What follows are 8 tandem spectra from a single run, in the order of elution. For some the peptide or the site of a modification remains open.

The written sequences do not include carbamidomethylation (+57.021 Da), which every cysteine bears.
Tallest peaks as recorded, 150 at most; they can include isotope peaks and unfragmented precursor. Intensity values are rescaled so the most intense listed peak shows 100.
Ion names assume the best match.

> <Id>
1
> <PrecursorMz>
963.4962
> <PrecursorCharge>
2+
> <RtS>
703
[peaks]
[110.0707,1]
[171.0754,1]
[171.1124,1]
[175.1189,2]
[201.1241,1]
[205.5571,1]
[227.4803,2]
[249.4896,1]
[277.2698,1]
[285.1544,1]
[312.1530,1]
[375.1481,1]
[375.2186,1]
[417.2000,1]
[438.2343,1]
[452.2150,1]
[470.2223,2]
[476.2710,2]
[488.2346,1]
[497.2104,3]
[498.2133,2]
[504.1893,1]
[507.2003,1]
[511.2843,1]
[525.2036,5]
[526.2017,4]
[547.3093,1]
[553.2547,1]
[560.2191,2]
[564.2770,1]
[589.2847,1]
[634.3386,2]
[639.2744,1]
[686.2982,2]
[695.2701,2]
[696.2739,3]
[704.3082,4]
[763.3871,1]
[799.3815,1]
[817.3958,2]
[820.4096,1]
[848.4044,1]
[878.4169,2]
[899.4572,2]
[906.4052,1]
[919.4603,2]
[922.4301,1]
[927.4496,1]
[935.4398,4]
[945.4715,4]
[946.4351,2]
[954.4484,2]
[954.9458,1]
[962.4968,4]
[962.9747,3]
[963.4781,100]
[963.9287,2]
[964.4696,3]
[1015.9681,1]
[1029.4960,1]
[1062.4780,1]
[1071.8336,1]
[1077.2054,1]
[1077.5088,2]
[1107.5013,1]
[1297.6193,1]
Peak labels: 175.1189 y1 | 201.1241 b2 | 417.2000 b4 | 488.2346 b5 | 589.2847 b6 | 704.3082 b7 | 817.3958 b8 | 312.1530 b3-H2O | 470.2223 b5-H2O | 686.2982 b7-H2O | 799.3815 b8-H2O
Candidates, best first:
* TVESATDIKADIN(+0.98)KTYR	55%
* TVESATDIKADINKTYR at M+1	35%
Species: Bos taurus

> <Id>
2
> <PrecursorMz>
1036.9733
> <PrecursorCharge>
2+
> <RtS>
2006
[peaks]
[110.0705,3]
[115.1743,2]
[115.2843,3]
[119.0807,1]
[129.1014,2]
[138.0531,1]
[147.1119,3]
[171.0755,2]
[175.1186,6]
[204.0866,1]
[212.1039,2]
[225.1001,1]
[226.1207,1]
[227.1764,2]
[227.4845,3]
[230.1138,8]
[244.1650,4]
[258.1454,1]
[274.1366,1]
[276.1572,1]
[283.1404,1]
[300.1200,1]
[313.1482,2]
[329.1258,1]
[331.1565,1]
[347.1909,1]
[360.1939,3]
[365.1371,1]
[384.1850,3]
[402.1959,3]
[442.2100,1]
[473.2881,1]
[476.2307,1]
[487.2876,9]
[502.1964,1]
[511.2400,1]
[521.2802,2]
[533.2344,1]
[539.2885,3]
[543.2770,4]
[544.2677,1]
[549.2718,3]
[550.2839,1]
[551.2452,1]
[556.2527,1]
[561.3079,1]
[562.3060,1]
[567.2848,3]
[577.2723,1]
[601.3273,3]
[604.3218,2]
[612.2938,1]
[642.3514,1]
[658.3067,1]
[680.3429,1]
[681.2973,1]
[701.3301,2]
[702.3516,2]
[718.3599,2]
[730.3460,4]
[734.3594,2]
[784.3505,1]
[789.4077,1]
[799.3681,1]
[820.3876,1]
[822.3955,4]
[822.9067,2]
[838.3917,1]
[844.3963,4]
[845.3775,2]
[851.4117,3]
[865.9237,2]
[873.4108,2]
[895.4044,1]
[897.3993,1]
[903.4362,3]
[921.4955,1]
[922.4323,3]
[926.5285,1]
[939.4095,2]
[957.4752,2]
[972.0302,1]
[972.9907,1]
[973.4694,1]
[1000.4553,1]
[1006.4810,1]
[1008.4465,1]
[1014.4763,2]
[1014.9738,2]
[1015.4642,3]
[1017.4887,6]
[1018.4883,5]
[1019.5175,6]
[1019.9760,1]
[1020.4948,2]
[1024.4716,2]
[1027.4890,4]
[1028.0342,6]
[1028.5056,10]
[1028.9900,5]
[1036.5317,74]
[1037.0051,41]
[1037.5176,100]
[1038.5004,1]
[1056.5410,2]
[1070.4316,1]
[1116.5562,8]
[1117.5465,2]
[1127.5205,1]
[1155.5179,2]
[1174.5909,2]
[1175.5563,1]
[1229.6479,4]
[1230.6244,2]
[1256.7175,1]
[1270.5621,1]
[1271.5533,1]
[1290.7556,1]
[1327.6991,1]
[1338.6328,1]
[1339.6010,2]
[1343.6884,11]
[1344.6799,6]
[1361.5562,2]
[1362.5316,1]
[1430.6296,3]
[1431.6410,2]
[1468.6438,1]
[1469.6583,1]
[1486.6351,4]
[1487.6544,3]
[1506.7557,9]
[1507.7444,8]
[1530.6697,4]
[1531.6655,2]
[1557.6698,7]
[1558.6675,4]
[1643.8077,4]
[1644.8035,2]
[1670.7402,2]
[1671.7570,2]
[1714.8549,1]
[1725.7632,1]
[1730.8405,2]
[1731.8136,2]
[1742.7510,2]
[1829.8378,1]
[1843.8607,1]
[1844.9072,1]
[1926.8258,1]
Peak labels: 147.1119 y1 | 244.1650 y2 | 543.2770 y5 | 658.3067 y6 | 227.1764 b2 | 734.3594 b6 | 1056.5410 b9 | 1530.6697 b13 | 1742.7510 b15 | 1926.8258 b17 | 129.1014 y1-H2O | 360.1939 b3-H2O | 1531.6655 b13+i
Candidates, best first:
* LLELDQPPQDDEDPDSPK with a sodium ion in place of a proton (+21.982 Da); the site is not settled	25%

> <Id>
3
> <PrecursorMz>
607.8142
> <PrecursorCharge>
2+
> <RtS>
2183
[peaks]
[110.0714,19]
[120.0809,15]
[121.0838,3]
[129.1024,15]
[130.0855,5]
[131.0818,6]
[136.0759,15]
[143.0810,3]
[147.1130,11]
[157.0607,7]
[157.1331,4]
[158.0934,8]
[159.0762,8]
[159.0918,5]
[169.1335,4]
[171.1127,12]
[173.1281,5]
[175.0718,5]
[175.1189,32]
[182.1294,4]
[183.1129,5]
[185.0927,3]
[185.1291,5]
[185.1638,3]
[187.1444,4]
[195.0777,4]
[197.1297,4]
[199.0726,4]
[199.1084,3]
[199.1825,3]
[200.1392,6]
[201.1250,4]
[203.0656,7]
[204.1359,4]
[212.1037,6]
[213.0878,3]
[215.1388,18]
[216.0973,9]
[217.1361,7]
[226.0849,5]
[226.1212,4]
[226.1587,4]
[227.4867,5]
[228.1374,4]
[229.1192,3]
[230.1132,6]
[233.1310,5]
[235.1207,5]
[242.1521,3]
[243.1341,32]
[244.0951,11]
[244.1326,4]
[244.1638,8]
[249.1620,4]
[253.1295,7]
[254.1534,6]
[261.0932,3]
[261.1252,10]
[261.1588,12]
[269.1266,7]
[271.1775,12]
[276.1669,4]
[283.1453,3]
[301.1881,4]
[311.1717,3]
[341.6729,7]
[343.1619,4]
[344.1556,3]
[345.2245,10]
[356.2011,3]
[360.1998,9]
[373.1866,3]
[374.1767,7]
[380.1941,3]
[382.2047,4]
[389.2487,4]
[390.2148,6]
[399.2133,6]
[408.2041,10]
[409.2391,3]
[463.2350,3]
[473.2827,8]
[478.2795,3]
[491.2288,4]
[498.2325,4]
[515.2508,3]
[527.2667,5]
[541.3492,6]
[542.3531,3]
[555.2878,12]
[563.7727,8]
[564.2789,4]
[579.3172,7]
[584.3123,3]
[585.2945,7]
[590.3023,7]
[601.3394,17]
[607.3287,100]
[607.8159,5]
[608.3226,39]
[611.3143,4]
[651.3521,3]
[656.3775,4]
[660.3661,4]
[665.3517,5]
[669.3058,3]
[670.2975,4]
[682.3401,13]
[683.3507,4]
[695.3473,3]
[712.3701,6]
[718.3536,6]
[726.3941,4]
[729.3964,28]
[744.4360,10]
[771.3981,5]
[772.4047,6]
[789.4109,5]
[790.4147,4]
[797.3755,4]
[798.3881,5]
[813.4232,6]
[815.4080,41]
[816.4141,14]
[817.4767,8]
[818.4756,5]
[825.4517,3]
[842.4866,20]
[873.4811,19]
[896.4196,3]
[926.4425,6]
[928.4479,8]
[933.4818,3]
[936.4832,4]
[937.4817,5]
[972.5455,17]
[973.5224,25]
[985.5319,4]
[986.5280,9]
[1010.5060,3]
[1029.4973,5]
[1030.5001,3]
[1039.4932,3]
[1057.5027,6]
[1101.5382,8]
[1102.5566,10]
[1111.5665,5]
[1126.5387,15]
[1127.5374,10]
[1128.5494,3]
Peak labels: 147.1130 y1 | 261.1588 y2 | 555.2878 y4 | 718.3536 y5 | 815.4080 y6 | 408.2041 y6^2 | 1101.5382 y9 | 171.1127 b2 | 129.1024 y1-H2O | 130.0855 y1-NH3 | 244.1326 y2-NH3 | 390.2148 y3-H2O | 798.3881 y6-NH3 | 926.4425 y7-NH3 | 254.1534 b3-H2O | 382.2047 b4-H2O | 244.1638 a3 | 607.8159 parent^2 | 669.3058 int(PYFFN) | 120.0809 immonium F | 136.0759 immonium Y | 121.0838 immonium F+i | 816.4141 y6+i
Candidates, best first:
* LGTQPYFFNK	90%
PTMs: none | Theoretical neutral mass: 1213.6132 Da | Matched intensity: 19% | Bonds covered: 7 of 9 | Order taken from the database: T3-Q4

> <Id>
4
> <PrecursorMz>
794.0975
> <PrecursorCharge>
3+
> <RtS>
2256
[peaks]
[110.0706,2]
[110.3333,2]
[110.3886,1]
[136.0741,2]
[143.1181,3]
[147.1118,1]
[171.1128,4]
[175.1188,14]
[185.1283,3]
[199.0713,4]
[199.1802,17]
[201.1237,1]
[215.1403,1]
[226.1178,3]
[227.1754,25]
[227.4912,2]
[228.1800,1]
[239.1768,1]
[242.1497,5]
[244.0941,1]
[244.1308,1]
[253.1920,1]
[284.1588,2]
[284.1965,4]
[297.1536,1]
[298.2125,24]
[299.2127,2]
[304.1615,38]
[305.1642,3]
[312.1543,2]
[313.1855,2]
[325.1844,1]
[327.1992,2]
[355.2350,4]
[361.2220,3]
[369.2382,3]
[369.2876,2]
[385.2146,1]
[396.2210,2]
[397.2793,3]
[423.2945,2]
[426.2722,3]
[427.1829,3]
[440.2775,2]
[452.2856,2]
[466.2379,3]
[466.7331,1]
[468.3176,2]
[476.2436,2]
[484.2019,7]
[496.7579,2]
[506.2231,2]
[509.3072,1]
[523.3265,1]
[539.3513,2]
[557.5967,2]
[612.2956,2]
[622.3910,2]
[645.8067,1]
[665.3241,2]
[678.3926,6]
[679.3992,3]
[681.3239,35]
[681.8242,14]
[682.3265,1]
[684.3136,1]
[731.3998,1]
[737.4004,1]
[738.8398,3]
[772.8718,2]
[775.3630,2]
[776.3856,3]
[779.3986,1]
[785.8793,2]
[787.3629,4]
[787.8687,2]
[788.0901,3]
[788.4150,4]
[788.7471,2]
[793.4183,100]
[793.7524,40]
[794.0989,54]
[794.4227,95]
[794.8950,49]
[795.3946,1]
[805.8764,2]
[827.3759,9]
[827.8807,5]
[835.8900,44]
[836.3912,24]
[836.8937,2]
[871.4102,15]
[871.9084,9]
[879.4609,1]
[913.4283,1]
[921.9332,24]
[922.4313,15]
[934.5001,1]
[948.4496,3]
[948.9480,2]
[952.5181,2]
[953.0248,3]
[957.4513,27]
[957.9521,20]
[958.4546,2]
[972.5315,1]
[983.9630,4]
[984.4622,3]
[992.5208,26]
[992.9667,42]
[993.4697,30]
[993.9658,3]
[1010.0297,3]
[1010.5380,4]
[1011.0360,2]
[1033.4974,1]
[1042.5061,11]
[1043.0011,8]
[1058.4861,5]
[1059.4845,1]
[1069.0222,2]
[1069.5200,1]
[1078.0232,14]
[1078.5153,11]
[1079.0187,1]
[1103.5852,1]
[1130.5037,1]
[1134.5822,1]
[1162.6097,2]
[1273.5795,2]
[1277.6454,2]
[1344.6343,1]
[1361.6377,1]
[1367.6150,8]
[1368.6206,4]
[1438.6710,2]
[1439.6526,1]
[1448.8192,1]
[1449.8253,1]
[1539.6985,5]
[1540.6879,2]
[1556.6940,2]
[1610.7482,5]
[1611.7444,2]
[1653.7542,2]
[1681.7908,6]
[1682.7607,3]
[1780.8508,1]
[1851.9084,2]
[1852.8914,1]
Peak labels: -
Candidates, best first: no confident match

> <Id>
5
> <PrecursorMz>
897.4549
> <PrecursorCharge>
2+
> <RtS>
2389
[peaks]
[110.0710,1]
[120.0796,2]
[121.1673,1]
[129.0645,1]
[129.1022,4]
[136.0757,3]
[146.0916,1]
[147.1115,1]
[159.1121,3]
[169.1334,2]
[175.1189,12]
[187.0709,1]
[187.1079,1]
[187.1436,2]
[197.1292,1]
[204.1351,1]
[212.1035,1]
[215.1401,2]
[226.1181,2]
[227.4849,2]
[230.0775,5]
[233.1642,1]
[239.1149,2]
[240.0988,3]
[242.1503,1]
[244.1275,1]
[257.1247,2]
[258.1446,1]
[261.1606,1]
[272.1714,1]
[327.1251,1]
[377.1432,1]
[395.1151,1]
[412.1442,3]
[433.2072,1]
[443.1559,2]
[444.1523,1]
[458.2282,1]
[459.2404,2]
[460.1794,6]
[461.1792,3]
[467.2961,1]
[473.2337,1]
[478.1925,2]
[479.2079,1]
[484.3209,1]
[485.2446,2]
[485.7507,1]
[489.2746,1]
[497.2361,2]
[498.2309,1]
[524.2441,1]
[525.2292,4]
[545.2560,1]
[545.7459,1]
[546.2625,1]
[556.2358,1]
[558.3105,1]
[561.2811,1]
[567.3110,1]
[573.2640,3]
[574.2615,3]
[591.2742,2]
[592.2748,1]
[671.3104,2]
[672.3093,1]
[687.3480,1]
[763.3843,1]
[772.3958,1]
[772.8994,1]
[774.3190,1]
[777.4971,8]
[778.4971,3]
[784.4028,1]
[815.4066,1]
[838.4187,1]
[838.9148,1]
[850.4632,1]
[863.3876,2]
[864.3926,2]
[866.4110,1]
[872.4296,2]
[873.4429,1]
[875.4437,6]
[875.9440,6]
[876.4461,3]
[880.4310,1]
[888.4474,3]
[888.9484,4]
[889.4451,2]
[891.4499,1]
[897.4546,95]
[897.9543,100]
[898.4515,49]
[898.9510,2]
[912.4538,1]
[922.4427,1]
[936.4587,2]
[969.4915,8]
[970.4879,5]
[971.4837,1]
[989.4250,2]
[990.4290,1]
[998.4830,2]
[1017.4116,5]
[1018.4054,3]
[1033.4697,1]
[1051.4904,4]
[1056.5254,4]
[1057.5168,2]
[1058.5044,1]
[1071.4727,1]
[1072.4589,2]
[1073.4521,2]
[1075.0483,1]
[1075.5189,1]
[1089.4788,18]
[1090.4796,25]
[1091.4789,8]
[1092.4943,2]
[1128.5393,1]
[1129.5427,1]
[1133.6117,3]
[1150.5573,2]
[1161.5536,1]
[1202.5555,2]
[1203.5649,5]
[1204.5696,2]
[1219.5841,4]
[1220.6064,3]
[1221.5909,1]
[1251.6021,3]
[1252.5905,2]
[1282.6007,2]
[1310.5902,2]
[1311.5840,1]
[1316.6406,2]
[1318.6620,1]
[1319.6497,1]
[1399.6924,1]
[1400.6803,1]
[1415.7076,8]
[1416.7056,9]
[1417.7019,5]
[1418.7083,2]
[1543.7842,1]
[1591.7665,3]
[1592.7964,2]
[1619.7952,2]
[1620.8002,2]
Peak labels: 175.1189 y1 | 484.3209 y4 | 777.4971 y7 | 1416.7056 y13 | 215.1401 b2 | 774.3190 b7 | 1017.4116 b9 | 1310.5902 b12 | 1619.7952 b15 | 467.2961 y4-NH3 | 1399.6924 y13-NH3 | 838.4187 y15-NH3^2 | 197.1292 b2-H2O | 187.1436 a2 | 888.4474 parent-H2O^2 | 888.9484 parent-NH3^2 | 897.4546 parent^2 | 395.1151 int(E(+21.98)NE) | 136.0757 immonium Y | 778.4971 y7+i | 838.9148 y15-NH3^2+i | 889.4451 parent-NH3^2+i | 897.9543 parent^2+i | 898.4515 parent^2+2i | 898.9510 parent^2+3i | 1311.5840 b12+i | 1417.7019 y13+i | 1418.7083 y13+2i | 1620.8002 b15+i
Candidates, best first:
* TLYSSAENEPPVPLVR plus a sodium ion in place of a proton (+21.982 Da), site not determined	40%

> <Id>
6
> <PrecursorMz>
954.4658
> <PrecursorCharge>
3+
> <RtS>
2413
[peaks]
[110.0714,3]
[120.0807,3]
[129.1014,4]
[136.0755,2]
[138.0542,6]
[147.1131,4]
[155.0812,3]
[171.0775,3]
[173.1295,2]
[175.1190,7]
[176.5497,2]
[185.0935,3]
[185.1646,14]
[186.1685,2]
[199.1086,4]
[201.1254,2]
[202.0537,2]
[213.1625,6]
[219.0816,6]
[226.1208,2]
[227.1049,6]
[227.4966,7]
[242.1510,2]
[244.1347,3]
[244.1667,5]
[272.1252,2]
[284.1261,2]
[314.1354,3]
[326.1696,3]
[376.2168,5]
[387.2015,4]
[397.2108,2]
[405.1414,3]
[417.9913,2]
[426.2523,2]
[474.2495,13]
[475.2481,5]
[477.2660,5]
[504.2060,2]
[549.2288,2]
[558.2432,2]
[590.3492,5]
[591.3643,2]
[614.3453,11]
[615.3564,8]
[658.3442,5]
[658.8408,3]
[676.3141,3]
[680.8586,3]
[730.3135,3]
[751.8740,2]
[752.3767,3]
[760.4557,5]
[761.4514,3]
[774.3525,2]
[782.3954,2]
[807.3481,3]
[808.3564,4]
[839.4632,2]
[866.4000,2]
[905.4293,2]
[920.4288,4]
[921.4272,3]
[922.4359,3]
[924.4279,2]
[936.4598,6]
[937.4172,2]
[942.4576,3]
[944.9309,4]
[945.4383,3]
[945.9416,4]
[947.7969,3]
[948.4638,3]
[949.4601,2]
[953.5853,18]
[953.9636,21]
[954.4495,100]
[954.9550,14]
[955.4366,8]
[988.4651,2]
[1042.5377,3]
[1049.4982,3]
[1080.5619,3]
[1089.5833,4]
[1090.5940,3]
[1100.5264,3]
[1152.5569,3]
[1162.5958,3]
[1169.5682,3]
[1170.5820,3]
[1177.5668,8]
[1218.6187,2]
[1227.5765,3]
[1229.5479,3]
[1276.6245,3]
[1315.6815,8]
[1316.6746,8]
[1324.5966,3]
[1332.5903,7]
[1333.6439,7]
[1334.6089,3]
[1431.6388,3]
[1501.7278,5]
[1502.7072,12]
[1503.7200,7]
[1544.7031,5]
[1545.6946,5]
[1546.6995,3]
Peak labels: 147.1131 y1 | 376.2168 y3 | 477.2660 y4 | 590.3492 y5 | 760.4557 y7 | 1089.5833 y10 | 1218.6187 y11 | 1315.6815 y12 | 658.3442 y12^2 | 213.1625 b2 | 1227.5765 b12 | 1544.7031 b15 | 129.1014 y1-H2O | 549.2288 b11-NH3^2 | 185.1646 a2 | 947.7969 parent-H2O^3 | 314.1354 int(TDP) | 110.0714 immonium H | 120.0807 immonium F | 186.1685 a2+i | 658.8408 y12^2+i | 1090.5940 y10+i | 1316.6746 y12+i | 1545.6946 b15+i | 1546.6995 b15+2i
Candidates, best first:
* IVGGDN(+0.98)GDHFTITTDPESNQGILTTQK at M+2	75%
* IVGGDNGDHFTITTDPESNQGILTTQK at M+3	15%
Species: Bos taurus

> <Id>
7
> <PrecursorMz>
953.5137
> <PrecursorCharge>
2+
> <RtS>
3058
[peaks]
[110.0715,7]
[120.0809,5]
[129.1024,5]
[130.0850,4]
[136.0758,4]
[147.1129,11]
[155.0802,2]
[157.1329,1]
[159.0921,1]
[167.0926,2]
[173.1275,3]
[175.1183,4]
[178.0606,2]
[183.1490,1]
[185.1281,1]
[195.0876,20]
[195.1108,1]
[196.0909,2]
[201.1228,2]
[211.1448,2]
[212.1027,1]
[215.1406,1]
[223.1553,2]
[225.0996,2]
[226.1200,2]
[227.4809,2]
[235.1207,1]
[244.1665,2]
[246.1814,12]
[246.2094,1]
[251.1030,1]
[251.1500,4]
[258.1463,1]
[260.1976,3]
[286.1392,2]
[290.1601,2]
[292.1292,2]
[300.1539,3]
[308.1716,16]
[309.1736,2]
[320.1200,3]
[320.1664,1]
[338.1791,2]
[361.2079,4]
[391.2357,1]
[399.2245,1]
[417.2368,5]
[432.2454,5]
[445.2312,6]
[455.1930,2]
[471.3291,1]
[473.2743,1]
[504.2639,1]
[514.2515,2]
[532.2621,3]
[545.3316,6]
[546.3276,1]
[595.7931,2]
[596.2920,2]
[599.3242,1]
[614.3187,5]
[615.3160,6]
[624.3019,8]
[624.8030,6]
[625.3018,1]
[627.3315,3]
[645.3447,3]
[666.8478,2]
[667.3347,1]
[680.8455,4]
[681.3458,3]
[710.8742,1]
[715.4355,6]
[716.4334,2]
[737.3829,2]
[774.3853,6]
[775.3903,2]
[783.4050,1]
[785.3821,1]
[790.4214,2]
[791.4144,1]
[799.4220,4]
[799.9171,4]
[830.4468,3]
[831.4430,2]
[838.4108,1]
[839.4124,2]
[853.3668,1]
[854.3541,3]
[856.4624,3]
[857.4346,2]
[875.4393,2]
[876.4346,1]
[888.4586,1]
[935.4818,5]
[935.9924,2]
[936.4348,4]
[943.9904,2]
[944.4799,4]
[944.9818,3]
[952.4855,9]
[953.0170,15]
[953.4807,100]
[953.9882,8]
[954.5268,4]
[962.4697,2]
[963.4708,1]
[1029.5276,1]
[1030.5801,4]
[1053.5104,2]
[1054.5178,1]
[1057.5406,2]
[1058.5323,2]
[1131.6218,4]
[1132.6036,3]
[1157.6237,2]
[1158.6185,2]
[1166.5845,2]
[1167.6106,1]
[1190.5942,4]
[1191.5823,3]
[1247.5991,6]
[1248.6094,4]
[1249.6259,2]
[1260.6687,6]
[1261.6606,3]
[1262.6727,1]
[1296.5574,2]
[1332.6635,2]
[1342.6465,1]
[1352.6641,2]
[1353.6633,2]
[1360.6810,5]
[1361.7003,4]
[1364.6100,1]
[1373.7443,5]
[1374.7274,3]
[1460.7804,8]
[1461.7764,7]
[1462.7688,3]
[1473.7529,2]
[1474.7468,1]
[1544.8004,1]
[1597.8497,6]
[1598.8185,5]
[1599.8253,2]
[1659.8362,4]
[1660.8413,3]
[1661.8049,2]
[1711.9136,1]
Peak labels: 147.1129 y1 | 246.1814 y2 | 361.2079 y3 | 432.2454 y4 | 545.3316 y5 | 715.4355 y7 | 1030.5801 y10 | 1131.6218 y11 | 1260.6687 y12 | 1373.7443 y13 | 1460.7804 y14 | 1597.8497 y15 | 799.4220 y15^2 | 195.0876 b2 | 308.1716 b3 | 445.2312 b4 | 532.2621 b5 | 645.3447 b6 | 774.3853 b7 | 875.4393 b8 | 962.4697 b9 | 1190.5942 b11 | 595.7931 b11^2 | 1247.5991 b12 | 624.3019 b12^2 | 1360.6810 b13 | 680.8455 b13^2 | 1473.7529 b14 | 737.3829 b14^2 | 1544.8004 b15 | 1659.8362 b16 | 129.1024 y1-H2O | 130.0850 y1-NH3 | 790.4214 y15-H2O^2 | 290.1601 b3-H2O | 514.2515 b5-H2O | 627.3315 b6-H2O | 857.4346 b8-H2O | 1057.5406 b10-H2O | 167.0926 a2 | 417.2368 a4 | 504.2639 a5 | 943.9904 parent-H2O^2 | 157.1329 int(LA-CO) | 173.1275 int(SL-CO) | 185.1281 int(LA) | 201.1228 int(SL) | 223.1553 int(HL-CO) | 225.0996 int(HS) | 251.1500 int(HL) | 286.1392 int(IDG) | 300.1539 int(LAD) | 338.1791 int(LHS) | 399.2245 int(IDGI) | 110.0715 immonium H | 196.0909 b2+i | 309.1736 b3+i | 596.2920 b11^2+i | 624.8030 b12^2+i | 625.3018 b12^2+2i | 681.3458 b13^2+i | 716.4334 y7+i | 775.3903 b7+i | 799.9171 y15^2+i | 963.4708 b9+i | 1248.6094 b12+i | 1461.7764 y14+i | 1462.7688 y14+2i | 1474.7468 b14+i | 1660.8413 b16+i
Candidates, best first:
* GHLHSLETSIDGILADVK at M+1	99%
PTMs: none | Theoretical neutral mass: 1904.0003 Da | Matched intensity: 49% | Bonds covered: 15 of 17 | Species: Bos taurus | Order taken from the database: G1-H2, I10-D11

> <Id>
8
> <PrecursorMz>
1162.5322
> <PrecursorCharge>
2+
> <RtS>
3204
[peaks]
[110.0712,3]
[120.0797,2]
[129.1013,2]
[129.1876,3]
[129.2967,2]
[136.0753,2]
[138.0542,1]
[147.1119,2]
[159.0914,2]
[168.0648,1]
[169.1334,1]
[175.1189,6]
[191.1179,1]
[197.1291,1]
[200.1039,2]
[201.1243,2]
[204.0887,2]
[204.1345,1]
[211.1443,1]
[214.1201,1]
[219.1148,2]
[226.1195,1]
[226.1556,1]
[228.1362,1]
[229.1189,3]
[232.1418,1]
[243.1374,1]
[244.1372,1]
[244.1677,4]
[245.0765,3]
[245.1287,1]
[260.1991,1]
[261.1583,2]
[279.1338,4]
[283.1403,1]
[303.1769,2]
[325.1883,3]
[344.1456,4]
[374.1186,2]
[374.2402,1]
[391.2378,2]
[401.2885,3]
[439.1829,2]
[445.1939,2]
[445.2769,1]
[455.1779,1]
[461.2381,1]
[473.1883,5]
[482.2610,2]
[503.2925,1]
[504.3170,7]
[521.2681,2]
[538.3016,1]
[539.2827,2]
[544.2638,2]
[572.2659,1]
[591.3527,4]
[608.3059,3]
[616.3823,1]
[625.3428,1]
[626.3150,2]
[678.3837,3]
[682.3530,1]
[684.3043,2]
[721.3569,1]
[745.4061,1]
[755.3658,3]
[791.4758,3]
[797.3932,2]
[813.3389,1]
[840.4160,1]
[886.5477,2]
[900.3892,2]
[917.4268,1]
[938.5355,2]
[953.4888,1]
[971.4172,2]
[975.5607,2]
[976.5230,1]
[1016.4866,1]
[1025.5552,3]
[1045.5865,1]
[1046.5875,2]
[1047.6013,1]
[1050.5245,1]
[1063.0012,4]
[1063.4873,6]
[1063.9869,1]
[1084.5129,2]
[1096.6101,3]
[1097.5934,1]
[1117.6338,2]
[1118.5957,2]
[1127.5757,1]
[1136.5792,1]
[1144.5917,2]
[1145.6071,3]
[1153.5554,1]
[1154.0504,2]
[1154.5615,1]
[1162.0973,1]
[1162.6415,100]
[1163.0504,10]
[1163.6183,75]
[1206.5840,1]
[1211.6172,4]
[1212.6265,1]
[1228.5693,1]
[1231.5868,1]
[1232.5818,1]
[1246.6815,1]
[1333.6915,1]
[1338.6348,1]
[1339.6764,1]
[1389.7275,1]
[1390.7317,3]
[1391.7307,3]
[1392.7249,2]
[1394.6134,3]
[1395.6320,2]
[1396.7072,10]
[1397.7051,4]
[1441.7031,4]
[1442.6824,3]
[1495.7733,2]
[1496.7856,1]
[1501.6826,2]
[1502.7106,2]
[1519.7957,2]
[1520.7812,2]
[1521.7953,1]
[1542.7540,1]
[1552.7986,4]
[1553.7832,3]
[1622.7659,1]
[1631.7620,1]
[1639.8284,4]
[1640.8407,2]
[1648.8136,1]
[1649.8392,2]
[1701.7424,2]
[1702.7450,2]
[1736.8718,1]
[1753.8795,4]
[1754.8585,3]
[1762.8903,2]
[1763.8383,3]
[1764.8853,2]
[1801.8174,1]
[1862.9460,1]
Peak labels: 147.1119 y1 | 204.1345 y2 | 261.1583 y3 | 374.2402 y4 | 445.2769 y5 | 1016.4866 y9 | 1228.5693 y11 | 1501.6826 y14 | 1701.7424 y16 | 1063.0012 y20^2 | 200.1039 b2 | 129.1013 y1-H2O | 1153.5554 parent-H2O^2 | 120.0797 immonium F | 159.0914 immonium W | 1154.0504 parent-H2O^2+i | 1154.5615 parent-H2O^2+2i | 1702.7450 y16+i
Candidates, best first:
* AQPVQVAEGSEPDSFWEALGGK and a sodium ion in place of a proton (+21.982 Da), position not fixed by the fragments	35%

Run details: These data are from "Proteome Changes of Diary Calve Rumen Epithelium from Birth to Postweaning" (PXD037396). In terms of species, the sample is from Bos taurus. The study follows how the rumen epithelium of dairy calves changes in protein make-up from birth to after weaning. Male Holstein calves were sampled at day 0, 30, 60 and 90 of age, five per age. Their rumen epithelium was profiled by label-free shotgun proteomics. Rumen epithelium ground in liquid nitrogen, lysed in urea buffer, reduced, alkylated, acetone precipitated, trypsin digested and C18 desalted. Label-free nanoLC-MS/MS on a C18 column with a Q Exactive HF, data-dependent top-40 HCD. Experimental condition: strain: Holstein; material: rumen epithelium. The digestion used trypsin. MS/MS on Q Exactive HF, fragmentation by HCD.